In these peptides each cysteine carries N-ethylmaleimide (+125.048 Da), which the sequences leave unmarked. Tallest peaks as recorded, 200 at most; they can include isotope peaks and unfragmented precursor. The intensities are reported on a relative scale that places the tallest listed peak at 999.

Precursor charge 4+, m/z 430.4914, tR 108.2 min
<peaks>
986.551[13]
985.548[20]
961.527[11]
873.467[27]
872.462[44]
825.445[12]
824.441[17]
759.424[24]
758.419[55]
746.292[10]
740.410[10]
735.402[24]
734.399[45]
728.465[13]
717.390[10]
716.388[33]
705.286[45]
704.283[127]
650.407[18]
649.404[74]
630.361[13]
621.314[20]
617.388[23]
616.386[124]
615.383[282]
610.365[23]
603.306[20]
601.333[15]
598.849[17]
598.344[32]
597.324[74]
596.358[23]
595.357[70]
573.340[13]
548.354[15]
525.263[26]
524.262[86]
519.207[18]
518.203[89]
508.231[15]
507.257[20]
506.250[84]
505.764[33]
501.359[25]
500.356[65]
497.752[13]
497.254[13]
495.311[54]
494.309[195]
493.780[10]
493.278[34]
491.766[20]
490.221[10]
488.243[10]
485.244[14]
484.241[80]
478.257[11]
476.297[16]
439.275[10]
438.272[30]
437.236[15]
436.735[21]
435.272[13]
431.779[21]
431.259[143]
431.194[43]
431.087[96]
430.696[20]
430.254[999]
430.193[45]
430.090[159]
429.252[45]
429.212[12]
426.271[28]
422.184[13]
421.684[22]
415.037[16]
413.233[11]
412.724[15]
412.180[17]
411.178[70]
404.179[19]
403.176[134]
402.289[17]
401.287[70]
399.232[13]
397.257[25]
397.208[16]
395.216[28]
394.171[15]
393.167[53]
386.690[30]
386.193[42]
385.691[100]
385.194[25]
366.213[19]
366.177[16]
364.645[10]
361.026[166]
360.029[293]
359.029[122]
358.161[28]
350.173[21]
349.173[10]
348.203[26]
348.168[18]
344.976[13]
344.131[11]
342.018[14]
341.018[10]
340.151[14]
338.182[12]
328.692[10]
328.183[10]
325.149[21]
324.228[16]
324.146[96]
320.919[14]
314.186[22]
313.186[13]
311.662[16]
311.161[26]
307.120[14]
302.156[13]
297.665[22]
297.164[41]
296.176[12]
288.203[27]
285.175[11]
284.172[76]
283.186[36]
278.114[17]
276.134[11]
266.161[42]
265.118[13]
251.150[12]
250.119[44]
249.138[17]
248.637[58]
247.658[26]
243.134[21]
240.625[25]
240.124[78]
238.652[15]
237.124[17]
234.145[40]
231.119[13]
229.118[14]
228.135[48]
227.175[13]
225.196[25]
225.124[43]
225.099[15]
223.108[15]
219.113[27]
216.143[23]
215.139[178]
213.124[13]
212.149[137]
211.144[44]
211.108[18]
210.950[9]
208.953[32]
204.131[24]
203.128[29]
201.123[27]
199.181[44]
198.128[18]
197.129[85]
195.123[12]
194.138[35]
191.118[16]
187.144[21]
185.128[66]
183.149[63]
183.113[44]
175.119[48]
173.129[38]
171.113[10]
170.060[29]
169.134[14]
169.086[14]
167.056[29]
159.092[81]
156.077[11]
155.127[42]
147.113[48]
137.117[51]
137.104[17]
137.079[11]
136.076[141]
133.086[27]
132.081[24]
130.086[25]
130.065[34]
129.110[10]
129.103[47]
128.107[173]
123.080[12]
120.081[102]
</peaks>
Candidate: WHSIPLLNYTPLHK - near certain
Modifications: none
Molecular formula: C83H123N21O19
Theoretical neutral mass: 1717.9304 Da
Intensity explained: 23%
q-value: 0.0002
Protein: Mini-chromosome maintenance complex-binding protein (CG3430, Q9VM60)
Order taken from the database: W1-H2
Fragment assignments:
129.103  y1-H2O
130.086  y1-NH3
136.076  imm Y
137.079  imm Y isotope
147.113  y1
159.092  imm W
247.658  y4²⁺
284.172  y2
285.175  y2 isotope
302.156  b5-H2O²⁺
311.161  b5²⁺
311.662  b5²⁺ isotope
324.146  b2
324.228  internal-IPL
325.149  b2 isotope
338.182  internal-HSI
348.203  internal-PLH
393.167  b3-H2O
394.171  b3-H2O isotope
397.257  y3
399.232  y10³⁺
411.178  b3
412.180  b3 isotope
436.735  y7²⁺
437.236  y7²⁺ isotope
438.272  internal-PLLN
439.275  internal-PLLN isotope
476.297  y4-H2O
493.278  y8²⁺
493.780  y8²⁺ isotope
494.309  y4
495.311  y4 isotope
506.250  b4-H2O
507.257  b4-H2O isotope
524.262  b4
525.263  b4 isotope
595.357  y5
596.358  y5 isotope
598.344  y10²⁺
598.849  y10²⁺ isotope
601.333  internal-PLLNY
603.306  b5-H2O
621.314  b5
716.388  b6-H2O
717.390  b6-H2O isotope
734.399  b6
735.402  b6 isotope
740.410  y6-H2O
758.419  y6
759.424  y6 isotope
872.462  y7
873.467  y7 isotope
961.527  b8
985.548  y8
986.551  y8 isotope
Probably mixed in: KHFPSINWLISYSK [z=4] - y2 234.145, b2 266.161, y3 397.208, b3 413.233, y4 484.241, y5 597.324, b7 824.441

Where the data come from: Organism: Drosophila melanogaster. Conditions of this sample: strain: S2R+; material: cells; silac mix: Hakai knockdown (heavy) vs lacZ control knockdown (light), forward. The protein sample was treated with trypsin for digestion. The measurements used Q Exactive Plus as the mass spectrometer and HCD for fragmentation.